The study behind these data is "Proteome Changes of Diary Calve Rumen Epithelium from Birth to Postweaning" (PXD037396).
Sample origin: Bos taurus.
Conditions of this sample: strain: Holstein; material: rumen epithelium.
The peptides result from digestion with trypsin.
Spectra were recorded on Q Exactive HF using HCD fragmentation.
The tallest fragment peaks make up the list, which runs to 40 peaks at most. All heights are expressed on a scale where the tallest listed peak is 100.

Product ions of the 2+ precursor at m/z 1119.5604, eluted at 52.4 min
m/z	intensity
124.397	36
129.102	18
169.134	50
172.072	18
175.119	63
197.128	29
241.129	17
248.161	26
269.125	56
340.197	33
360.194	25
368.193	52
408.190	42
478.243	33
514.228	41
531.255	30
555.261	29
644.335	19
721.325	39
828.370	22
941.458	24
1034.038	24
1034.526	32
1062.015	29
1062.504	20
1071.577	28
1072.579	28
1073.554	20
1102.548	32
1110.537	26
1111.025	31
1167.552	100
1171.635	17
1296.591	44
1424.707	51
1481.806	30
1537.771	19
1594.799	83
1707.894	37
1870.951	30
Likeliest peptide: GNPVYLGLKEPELC(+57.02)LFC(+57.02)TK
How sure: confident, 99%
Modified residues: carbamidomethylation on C14 and carbamidomethylation on C17
Molecular formula: C101H160N24O29S2
Error: -7.2 ppm
Intensity explained: 71%
Cleavages seen: 14 of 18
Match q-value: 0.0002
Taxon: Bos taurus
Observed mass: 2237.106 Da
Order not shown by the fragments: G1-N2, P11-E12, C14-L15, T18-K19
Labelled peaks: y1-H2O at 129.102; int PV-CO at 169.134; b2 at 172.072; int PV at 197.128; a3 at 241.129; y2 at 248.161; b3 at 269.125; a4 at 340.197; int PVY at 360.194; b4 at 368.193; y3 at 408.190; b5-NH3 at 514.228; b5 at 531.255; y4 at 555.261; b6 at 644.335; y6 at 828.370; y7 at 941.458; y17++ at 1034.038; b10 at 1071.577; b10 M+1 at 1072.579; y9 at 1167.552; y10 at 1296.591; y11 at 1424.707; y12 at 1537.771; y13 at 1594.799; y14 at 1707.894; y15 at 1870.951